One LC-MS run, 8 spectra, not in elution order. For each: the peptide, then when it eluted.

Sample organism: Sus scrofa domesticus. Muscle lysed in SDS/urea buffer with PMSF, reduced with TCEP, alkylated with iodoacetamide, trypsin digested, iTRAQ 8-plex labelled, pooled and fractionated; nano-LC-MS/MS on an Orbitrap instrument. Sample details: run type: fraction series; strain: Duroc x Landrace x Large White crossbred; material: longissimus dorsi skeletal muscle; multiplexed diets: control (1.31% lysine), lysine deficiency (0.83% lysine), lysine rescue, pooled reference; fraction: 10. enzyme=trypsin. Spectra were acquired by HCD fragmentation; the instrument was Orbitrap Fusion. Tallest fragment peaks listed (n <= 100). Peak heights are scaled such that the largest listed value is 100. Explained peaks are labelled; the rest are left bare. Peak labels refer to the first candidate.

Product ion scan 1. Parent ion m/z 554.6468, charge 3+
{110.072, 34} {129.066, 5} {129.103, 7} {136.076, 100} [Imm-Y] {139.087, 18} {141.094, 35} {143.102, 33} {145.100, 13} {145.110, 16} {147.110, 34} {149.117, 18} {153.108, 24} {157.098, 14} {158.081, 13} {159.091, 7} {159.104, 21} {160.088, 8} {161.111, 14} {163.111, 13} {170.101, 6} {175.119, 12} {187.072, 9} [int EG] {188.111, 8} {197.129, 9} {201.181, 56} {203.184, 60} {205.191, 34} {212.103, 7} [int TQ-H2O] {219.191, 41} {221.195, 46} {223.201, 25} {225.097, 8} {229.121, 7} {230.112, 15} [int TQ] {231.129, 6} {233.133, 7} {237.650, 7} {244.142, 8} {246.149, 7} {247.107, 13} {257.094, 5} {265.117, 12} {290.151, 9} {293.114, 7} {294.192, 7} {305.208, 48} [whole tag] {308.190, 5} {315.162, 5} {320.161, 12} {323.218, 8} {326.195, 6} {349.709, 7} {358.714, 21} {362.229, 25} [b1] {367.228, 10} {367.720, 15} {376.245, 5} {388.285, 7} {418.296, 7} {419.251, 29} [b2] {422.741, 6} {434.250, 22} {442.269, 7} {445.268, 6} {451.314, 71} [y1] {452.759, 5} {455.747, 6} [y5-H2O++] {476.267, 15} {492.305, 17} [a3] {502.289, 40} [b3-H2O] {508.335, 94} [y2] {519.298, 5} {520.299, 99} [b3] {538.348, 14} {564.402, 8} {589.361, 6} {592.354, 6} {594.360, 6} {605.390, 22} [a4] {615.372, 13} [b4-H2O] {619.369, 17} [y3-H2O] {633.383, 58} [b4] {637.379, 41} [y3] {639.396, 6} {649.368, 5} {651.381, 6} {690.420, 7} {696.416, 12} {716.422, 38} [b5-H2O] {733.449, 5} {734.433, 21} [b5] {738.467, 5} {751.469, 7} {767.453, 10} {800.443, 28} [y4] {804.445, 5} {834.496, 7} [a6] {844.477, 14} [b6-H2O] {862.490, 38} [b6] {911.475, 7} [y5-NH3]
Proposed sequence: [iTRAQ8plex]-GGTLTQYEGK[iTRAQ8plex] (confidence 99%)
Elution time: 35.6 minutes

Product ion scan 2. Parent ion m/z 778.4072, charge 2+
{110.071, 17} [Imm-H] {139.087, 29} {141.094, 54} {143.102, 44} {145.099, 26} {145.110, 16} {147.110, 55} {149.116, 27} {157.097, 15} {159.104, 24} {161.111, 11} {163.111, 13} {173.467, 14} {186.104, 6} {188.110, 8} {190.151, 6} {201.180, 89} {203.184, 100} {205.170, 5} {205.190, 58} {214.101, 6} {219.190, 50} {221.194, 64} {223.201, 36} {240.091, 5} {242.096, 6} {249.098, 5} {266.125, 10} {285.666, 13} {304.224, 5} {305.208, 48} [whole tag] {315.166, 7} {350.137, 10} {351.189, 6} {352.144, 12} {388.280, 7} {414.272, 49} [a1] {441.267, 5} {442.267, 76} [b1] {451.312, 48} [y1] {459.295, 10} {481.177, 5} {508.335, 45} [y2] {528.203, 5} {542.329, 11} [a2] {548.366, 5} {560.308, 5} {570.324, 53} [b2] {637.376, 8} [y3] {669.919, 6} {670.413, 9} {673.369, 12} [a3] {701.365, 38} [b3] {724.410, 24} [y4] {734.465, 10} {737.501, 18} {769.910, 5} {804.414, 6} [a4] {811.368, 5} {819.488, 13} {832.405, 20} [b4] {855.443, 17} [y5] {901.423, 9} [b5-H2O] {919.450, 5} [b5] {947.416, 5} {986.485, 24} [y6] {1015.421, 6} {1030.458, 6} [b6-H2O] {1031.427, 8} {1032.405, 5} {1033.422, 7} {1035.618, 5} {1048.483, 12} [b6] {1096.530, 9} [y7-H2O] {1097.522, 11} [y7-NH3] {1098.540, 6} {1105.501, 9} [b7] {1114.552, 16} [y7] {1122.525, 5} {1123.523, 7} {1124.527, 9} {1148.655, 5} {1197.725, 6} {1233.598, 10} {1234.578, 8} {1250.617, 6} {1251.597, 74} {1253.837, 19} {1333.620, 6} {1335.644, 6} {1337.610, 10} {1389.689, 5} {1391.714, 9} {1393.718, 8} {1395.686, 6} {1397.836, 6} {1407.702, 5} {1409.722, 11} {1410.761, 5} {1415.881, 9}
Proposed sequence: [iTRAQ8plex]-HQMMSEGK[iTRAQ8plex] (confidence 99%)
Elution time: 18.2 minutes

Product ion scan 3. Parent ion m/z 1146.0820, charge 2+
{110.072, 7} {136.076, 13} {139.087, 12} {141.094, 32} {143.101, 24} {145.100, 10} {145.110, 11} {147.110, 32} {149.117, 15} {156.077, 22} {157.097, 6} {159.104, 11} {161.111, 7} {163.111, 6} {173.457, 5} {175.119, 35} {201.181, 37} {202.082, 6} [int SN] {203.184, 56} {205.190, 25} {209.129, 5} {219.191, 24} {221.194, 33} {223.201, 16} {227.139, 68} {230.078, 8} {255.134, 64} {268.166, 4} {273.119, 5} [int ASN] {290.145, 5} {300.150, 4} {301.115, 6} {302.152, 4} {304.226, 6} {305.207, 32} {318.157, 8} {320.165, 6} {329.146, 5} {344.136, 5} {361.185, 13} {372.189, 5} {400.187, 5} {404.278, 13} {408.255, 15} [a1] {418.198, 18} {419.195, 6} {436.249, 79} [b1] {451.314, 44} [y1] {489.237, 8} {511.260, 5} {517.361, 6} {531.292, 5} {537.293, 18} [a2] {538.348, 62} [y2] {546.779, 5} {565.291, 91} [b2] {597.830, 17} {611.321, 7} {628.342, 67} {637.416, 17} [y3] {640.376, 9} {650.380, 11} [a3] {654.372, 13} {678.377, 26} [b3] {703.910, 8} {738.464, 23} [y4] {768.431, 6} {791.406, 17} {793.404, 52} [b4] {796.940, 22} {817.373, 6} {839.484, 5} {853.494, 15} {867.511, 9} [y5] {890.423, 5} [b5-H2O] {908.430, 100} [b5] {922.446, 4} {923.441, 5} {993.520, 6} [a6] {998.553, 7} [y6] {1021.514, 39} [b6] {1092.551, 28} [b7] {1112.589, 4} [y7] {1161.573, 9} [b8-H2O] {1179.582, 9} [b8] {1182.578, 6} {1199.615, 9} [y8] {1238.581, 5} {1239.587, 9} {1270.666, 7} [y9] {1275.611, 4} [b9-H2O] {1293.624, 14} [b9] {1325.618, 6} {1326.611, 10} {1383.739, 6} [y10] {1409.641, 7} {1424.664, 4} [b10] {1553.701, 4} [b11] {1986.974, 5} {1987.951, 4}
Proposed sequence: [iTRAQ8plex]-MEIDDLASNMETVSK[iTRAQ8plex] (confidence 99%)
Elution time: 60.1 minutes

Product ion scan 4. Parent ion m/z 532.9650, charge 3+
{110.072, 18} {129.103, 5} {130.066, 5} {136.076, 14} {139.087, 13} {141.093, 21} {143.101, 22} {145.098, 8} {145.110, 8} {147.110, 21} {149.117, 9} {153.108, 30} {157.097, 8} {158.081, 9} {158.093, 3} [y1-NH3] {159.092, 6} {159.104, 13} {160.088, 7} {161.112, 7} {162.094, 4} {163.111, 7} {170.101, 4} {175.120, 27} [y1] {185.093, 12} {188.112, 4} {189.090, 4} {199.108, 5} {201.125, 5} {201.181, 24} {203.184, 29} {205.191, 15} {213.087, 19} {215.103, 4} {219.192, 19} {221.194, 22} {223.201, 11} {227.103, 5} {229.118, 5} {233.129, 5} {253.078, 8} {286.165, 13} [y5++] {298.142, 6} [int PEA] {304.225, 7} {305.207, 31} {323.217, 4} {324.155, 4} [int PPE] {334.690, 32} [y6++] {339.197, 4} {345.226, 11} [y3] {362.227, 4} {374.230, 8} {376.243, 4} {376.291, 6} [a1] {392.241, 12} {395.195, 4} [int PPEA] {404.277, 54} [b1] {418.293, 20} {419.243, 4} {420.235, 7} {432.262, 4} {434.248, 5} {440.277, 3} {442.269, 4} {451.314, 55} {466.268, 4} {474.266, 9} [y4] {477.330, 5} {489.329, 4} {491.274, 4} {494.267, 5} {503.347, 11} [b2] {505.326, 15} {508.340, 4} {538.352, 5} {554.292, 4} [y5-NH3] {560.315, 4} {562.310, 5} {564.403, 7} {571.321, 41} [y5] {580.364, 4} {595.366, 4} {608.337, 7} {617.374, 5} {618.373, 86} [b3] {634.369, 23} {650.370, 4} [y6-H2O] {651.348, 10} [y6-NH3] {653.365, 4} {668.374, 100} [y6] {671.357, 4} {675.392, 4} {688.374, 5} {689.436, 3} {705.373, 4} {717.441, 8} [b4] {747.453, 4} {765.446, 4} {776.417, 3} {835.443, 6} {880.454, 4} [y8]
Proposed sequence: [iTRAQ8plex]-VVDVPDPPEAVR (confidence 99%)
Elution time: 45.9 minutes

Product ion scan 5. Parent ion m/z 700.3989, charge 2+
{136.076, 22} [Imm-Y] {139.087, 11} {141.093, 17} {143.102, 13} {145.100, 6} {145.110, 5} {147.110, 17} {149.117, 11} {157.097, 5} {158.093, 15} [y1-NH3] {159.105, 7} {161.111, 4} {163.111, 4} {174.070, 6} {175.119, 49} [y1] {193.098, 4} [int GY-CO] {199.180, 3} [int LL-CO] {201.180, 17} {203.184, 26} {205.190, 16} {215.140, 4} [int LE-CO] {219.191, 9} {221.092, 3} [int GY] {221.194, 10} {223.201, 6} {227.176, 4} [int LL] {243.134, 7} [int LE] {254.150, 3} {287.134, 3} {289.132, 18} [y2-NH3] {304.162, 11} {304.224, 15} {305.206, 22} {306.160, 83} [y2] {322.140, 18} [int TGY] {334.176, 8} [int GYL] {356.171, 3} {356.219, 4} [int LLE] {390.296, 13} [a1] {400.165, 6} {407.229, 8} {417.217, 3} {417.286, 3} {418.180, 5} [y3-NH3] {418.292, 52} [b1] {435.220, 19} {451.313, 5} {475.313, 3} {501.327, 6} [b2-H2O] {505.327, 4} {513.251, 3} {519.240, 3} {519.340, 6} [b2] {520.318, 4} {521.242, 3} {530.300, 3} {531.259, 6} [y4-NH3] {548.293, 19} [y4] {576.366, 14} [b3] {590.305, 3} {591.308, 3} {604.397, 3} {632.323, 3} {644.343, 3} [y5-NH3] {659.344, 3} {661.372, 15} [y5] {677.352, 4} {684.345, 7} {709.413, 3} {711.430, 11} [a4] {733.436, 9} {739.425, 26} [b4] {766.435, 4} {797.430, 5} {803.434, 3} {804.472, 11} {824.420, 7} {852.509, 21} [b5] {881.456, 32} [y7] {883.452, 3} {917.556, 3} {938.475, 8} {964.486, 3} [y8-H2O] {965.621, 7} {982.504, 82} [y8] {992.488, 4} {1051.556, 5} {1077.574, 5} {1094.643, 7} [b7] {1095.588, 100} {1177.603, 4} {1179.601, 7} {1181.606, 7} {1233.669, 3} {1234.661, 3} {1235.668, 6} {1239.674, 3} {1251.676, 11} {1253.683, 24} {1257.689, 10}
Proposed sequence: [iTRAQ8plex]-ITGYLLEMR (confidence 99%)
Elution time: 63.6 minutes

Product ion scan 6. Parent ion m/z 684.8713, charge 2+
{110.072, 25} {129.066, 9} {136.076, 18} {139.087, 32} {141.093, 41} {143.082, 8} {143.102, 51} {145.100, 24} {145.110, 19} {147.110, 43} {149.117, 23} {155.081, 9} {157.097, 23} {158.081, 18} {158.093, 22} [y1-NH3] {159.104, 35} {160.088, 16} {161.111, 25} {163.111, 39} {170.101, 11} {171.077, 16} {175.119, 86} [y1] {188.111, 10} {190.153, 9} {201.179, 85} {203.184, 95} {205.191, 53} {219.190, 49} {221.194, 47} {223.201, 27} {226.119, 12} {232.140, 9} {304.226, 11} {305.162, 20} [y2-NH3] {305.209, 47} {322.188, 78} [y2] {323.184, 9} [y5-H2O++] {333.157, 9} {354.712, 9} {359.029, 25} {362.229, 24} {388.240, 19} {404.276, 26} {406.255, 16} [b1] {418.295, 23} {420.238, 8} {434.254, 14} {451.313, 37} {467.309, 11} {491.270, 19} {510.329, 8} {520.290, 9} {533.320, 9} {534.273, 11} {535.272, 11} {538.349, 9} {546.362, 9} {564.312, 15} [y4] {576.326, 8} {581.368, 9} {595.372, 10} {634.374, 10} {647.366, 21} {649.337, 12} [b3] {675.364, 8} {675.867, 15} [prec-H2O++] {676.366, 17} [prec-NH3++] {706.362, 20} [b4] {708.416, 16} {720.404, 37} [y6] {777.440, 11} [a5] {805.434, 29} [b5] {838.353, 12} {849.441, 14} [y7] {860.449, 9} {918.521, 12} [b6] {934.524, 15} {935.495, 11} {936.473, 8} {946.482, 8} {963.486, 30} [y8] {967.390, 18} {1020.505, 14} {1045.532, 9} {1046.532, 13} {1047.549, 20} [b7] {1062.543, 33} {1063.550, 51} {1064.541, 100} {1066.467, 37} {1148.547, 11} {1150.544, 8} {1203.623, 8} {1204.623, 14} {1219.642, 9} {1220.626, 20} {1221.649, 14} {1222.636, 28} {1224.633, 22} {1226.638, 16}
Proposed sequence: [iTRAQ8plex]-TNEGVIEFR (confidence 99%)
Elution time: 41.0 minutes

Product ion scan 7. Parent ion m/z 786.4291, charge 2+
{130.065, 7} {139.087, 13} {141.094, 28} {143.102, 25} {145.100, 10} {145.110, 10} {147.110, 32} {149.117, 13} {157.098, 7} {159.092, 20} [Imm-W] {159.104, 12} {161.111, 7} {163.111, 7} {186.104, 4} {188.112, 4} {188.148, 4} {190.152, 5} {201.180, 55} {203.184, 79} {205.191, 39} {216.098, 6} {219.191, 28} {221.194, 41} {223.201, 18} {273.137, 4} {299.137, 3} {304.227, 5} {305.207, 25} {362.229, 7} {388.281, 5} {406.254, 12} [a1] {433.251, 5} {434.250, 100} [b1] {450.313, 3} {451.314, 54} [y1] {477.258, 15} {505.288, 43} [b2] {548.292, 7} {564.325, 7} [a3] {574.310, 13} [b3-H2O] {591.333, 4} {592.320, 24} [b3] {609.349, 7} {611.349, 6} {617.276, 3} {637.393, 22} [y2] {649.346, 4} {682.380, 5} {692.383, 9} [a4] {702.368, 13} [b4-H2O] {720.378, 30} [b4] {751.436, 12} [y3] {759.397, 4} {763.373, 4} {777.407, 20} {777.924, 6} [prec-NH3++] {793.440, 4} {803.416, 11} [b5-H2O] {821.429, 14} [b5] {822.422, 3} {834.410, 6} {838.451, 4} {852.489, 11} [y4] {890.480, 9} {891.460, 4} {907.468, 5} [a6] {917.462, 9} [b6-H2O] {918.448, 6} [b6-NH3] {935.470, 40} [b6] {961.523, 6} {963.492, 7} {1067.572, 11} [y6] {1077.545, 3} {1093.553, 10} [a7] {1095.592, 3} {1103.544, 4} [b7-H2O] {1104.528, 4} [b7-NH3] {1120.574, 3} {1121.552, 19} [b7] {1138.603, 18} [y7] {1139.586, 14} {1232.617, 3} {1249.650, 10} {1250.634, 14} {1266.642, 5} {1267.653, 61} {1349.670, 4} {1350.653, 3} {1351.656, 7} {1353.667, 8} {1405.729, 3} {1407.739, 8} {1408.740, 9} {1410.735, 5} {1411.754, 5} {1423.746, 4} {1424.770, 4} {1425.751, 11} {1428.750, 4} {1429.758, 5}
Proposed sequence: [iTRAQ8plex]-EASQTNWK[iTRAQ8plex] (confidence 99%)
Looks chimeric with: [iTRAQ8plex]-GDATQLAC[Carbamidomethyl]K[iTRAQ8plex], 2+, precursor 786.44. Ions: b2 477.258, b3 548.292, y2 611.349, b4 649.346, y3 682.380, b6 890.480, b7 961.523
Elution time: 28.8 minutes

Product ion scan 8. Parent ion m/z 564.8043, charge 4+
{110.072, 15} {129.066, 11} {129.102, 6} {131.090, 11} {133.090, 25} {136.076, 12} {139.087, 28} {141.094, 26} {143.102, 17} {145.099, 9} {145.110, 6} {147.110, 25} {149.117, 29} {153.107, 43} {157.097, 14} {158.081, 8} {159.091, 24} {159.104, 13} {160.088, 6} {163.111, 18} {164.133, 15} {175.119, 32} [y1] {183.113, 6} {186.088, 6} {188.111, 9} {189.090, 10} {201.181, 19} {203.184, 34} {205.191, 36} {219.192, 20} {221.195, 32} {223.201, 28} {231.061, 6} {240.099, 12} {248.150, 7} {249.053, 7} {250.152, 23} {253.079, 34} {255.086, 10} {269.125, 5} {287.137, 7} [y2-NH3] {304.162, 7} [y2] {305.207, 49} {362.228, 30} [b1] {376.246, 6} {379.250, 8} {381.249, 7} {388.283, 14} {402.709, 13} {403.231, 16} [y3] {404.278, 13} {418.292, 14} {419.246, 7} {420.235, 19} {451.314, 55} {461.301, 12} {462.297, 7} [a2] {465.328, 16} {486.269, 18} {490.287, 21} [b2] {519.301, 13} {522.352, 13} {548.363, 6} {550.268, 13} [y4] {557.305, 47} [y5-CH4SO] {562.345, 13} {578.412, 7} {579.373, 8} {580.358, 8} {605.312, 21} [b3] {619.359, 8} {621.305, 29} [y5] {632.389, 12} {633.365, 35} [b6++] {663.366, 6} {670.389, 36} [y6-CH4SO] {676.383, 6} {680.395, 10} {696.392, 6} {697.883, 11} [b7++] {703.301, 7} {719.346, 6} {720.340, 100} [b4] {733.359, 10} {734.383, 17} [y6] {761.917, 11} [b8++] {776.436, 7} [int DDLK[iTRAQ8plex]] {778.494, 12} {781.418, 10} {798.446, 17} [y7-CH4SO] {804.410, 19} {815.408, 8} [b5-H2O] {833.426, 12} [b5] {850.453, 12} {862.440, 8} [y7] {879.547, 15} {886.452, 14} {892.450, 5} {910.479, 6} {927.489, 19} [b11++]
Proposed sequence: [iTRAQ8plex]-GQDDLK[iTRAQ8plex]EQLAM[Oxidation]VER (confidence 99%)
Elution time: 47.1 minutes